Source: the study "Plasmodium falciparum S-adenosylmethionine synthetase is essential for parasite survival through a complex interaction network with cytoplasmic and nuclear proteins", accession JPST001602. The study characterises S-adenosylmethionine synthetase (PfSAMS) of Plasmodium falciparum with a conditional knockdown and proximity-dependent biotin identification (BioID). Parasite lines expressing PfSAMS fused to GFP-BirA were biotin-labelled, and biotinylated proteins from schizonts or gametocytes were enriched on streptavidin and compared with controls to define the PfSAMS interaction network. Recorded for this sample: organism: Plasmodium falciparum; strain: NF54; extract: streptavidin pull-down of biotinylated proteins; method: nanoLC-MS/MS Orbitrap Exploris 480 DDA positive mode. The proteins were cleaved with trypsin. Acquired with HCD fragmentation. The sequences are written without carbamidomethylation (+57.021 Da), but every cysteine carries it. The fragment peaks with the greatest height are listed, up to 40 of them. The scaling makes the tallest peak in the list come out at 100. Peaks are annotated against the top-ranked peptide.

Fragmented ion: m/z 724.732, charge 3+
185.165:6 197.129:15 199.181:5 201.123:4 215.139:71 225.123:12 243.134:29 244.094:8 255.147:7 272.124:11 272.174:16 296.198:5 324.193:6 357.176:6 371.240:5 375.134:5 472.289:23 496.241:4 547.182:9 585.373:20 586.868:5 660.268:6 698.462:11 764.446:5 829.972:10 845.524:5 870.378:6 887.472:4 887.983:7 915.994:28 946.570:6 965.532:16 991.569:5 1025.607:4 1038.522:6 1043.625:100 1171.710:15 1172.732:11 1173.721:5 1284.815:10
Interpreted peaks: 1043.625 is y9 | 215.139 is a2 | 243.134 is b2 | 915.994 is y16++ | 472.289 is y4 | 585.373 is y5 | 272.174 is y2 | 965.532 is y17++ | 1171.710 is y10 | 197.129 is int VP | 225.123 is b2-H2O | 698.462 is y6 | 272.124 is int VGD | 829.972 is y14++ | 1284.815 is y11 | 244.094 is int NE | 255.147 is y2-NH3 | 324.193 is b3-H2O | 357.176 is int NEL | 946.570 is y8 | 870.378 is b8-H2O | 371.240 is y3 | 375.134 is int MNE | 845.524 is y7 | 764.446 is y13++ | 1025.607 is y9-H2O | 496.241 is b5-H2O | 201.123 is int TV | 887.472 is y15++
Peptide: ELVGDMNELKPTFLITVPR, probability 99%
Modified residues: none | Elemental formula: C98H162N24O29S | Calculated mass: 2171.1660 Da | Intensity explained: 87% | Bond coverage: 15 of 18 | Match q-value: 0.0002 | Observed mass: 2171.174 Da | Order not shown by the fragments: E1-L2, N7-E8, P18-R19